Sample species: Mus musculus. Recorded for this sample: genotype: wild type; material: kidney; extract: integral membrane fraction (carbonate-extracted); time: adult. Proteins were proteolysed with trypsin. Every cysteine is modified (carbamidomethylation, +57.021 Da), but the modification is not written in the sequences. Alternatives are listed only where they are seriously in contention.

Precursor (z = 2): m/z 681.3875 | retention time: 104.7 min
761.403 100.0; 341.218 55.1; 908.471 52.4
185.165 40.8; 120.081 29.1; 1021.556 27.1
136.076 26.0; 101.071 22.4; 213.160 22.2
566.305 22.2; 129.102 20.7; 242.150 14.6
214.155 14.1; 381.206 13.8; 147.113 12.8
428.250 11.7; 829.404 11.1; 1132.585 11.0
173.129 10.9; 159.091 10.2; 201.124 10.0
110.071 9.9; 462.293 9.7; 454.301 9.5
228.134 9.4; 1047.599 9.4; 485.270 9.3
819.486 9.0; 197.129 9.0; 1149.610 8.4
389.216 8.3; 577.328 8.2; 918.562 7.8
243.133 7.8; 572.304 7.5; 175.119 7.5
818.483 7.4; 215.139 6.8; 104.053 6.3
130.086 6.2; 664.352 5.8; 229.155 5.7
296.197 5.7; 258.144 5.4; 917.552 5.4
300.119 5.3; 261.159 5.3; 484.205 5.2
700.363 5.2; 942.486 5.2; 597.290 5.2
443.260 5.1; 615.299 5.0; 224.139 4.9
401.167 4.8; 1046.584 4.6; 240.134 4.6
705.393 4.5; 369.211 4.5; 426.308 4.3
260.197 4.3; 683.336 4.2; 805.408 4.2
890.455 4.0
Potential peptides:
1. LVQLFPSDTTLK, 0.99
PTMs: none | Chemical formula: C63H104N14O19 | Calculated mass: 1360.7602 Da | Bond coverage: 8 of 11 | Observed mass: 1360.760 Da | Order taken from the database: L1-V2, S7-D8
Annotated peaks:
m/z 761.403: y7
m/z 341.218: b3
m/z 908.471: y8
m/z 185.165: a2
m/z 120.081: imm(F)
m/z 1021.556: y9
m/z 101.071: imm(Q)
m/z 213.160: b2
m/z 566.305: y10-H2O++
m/z 129.102: y1-H2O
m/z 242.150: QL internal
m/z 214.155: QL-CO internal
m/z 381.206: y7++
m/z 147.113: y1
m/z 1132.585: y10-NH3
m/z 462.293: y4
m/z 454.301: b4
m/z 228.134: VQ internal
m/z 197.129: TL-H2O internal
m/z 1149.610: y10
m/z 389.216: QLF internal
m/z 215.139: TL internal
m/z 130.086: y1-NH3
m/z 664.352: y6
m/z 300.119: PSD internal
m/z 261.159: LF internal
m/z 615.299: PSDTTL internal
m/z 401.167: PSDT internal
m/z 426.308: a4
m/z 260.197: y2
m/z 890.455: y8-H2O